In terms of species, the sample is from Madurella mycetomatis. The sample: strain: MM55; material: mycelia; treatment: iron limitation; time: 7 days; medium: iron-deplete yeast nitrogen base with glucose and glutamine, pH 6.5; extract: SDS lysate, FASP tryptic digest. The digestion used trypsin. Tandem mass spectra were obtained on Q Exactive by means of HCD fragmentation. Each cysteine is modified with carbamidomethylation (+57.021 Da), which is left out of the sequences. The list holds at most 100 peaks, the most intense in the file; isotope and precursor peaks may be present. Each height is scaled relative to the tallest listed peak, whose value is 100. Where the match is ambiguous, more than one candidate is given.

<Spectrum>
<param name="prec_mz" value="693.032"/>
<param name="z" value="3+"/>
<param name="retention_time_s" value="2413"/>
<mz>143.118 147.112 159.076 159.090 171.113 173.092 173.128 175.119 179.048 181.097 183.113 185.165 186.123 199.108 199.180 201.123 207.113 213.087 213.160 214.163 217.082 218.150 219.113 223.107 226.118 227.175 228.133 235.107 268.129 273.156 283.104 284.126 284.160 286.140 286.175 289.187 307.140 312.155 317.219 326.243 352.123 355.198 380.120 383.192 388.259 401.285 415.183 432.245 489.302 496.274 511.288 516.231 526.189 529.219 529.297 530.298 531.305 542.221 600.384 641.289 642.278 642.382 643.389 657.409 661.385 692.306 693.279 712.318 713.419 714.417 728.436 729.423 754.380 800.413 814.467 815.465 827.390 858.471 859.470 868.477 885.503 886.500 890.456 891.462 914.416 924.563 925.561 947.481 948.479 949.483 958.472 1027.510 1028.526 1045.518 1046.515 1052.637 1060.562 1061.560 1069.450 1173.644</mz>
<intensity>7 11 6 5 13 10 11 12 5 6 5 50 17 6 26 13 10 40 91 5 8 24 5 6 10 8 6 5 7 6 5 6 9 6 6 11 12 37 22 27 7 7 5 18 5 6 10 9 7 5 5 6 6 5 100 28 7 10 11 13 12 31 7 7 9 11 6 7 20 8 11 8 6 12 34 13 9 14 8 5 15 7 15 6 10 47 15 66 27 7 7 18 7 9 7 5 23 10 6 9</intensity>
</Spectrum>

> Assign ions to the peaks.
147.112 -> y1 | 218.150 -> y2 | 317.219 -> y3 | 432.245 -> y4 | 529.297 -> y5 | 642.382 -> y6 | 713.419 -> y7 | 814.467 -> y8 | 885.503 -> y9 | 201.123 -> b2 | 800.413 -> b8 | 1045.518 -> b11 | 511.288 -> y5-H2O | 868.477 -> y9-NH3 | 183.113 -> b2-H2O | 284.160 -> b6-NH3 2+ | 1027.510 -> b11-H2O | 173.128 -> a2 | 268.129 -> int PTS-H2O | 273.156 -> int SGK | 286.140 -> int PTS | 286.175 -> int TAL | 312.155 -> int PDV | 383.192 -> int PDVA | 415.183 -> int PTSE | 516.231 -> int PTSET | 530.298 -> y5 isotope | 531.305 -> y5 2nd isotope | 643.389 -> y6 isotope | 714.417 -> y7 isotope | 815.465 -> y8 isotope | 886.500 -> y9 isotope | 1046.515 -> b11 isotope

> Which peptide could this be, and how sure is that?
  LSGKPTSETGSFATALPDVAK | 99%
Looks chimeric with: IVIIGGGDTATVAAK, 2+, precursor 693.40. Ions: 213.160 -> b2 | 289.187 -> y3 | 326.243 -> b3 | 489.302 -> y5 | 661.385 -> y7 | 890.456 -> y10 | 947.481 -> y11 | 1060.562 -> y12 | 1173.644 -> y13